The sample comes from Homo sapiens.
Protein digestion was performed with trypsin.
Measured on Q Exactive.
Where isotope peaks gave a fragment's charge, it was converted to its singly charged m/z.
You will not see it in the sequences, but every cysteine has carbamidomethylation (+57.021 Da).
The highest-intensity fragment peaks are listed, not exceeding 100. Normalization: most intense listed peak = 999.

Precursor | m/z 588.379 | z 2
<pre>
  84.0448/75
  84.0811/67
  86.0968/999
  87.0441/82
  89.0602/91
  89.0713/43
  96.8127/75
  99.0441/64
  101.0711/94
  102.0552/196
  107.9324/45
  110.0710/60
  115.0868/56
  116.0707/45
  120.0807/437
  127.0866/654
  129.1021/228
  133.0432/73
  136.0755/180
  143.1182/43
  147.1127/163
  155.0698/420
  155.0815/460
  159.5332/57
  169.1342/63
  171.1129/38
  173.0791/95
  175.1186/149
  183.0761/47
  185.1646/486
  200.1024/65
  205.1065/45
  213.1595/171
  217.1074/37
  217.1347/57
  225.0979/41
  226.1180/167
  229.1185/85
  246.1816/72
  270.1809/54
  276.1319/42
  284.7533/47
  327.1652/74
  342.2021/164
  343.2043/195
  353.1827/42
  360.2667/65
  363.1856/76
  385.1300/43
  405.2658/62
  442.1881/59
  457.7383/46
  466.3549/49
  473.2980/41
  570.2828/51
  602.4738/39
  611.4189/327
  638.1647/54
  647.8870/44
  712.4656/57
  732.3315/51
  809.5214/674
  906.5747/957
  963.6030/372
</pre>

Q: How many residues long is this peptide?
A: Peptide length = 11 residues.

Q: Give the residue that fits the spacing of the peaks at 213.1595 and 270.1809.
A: Gap: 57.0214 | Match: glycine (G) | Residue mass: 57.0215

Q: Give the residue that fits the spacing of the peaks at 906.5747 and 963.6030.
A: The gap is 57.0283, which matches glycine (G), residue mass 57.0215.

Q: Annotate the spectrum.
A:
86.0968 L/I immonium
906.5747 y8
809.5214 y7
127.0866 int GP-CO
185.1646 a2
155.0815 int GP
963.6030 y9
611.4189 y5
213.1595 b2
175.1186 y1
405.2658 y7²⁺
712.4656 y6
270.1809 b3
143.1182 int LG-CO
353.1827 int GPPT
473.2980 y9-H2O²⁺
171.1129 int LG

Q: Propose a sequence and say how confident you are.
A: VLGPPTPLILR (confidence 99%)

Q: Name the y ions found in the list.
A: y1, y5, y6, y7, y8 and y9.

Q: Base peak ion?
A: Identity of m/z 86.0968: L/I immonium - the immonium ion of leucine or isoleucine.

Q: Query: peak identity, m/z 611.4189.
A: At m/z 611.4189 the ion is y5, which denotes the last 5 residues (PLILR), charge 1+.

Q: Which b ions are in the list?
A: b2 and b3.